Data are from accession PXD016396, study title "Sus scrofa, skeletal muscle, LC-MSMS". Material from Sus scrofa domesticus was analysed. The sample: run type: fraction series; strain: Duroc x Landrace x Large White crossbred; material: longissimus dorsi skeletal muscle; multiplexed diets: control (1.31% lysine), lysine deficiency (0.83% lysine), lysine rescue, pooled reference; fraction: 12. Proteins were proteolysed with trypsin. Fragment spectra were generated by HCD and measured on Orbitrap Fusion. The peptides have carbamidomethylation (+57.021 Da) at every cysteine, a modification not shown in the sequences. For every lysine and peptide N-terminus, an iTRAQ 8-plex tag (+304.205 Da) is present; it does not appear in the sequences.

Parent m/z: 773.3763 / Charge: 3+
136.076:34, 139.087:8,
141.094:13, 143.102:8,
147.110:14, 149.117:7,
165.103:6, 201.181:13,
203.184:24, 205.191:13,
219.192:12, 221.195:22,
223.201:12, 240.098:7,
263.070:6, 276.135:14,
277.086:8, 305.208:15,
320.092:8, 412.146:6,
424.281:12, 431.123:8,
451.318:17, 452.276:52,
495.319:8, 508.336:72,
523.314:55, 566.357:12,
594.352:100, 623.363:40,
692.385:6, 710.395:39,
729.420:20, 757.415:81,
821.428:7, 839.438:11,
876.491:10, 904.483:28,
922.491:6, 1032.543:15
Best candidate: FAAYFQQGDM(ox)ESN(deam)GK
Estimated confidence: 0.99
Chemical formula: C88[13C]14H152N24[15N]2O33S
Monoisotopic mass: 2317.1146 Da
Mass error: -3.3 ppm
Bonds covered: 11 of 14
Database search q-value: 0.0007
Precursor neutral mass: 2317.107 Da
Fragment matches:
mz,ion
136.076,immonium Y
263.070,int(DM(ox))
276.135,int(FQ)
277.086,int(M(ox)E)
320.092,int(GDM(ox))
424.281,a(1)
451.318,y(1)
452.276,b(1)
495.319,a(2)
508.336,y(2)
523.314,b(2)
566.357,a(3)
594.352,b(3)
623.363,y(3)
692.385,y(4)-H2O
710.395,y(4)
729.420,a(4)
757.415,b(4)
821.428,y(5)-H2O
839.438,y(5)
876.491,a(5)
904.483,b(5)
1032.543,b(6)